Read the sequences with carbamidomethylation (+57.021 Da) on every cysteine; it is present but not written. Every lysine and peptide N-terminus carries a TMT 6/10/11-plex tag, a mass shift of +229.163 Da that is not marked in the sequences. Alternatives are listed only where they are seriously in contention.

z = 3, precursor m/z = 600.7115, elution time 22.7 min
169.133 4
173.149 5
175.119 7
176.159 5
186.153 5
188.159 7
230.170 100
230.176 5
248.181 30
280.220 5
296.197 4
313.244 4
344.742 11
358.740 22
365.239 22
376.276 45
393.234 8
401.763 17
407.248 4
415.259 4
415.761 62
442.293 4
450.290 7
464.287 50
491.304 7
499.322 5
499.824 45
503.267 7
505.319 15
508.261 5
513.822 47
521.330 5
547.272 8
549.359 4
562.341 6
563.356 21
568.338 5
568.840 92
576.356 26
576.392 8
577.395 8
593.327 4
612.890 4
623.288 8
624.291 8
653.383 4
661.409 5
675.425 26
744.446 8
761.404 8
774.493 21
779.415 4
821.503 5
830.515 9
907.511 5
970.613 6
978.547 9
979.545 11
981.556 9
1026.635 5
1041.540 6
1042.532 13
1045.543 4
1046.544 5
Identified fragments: 376.276 = y1; 505.319 = y2; 576.356 = y3; 675.425 = y4; 774.493 = y5; 970.613 = y7; 358.740 = b2 2+; 830.515 = b3; 415.761 = b3 2+; 464.287 = b4 2+; 1026.635 = b5; 513.822 = b5 2+; 563.356 = b6 2+; 612.890 = b7 2+; 407.248 = b3-NH3 2+; 296.197 = PVV internal; 230.170 = whole tag
Plausible peptides:
  KENPVVVAEK: 0.99
Modified residues: only the fixed ones
Chemical formula: C73[13C]12H145N16[15N]3O22
Theoretical neutral mass: 1799.1125 Da
Intensity explained: 50%
Order not shown by the fragments: K1-E2

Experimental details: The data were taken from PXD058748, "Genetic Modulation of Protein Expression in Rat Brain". The sample was sourced from Rattus norvegicus. Conditions of this sample: material: whole brain. The sample was digested using trypsin. Instrument = Orbitrap Fusion; fragmentation = HCD.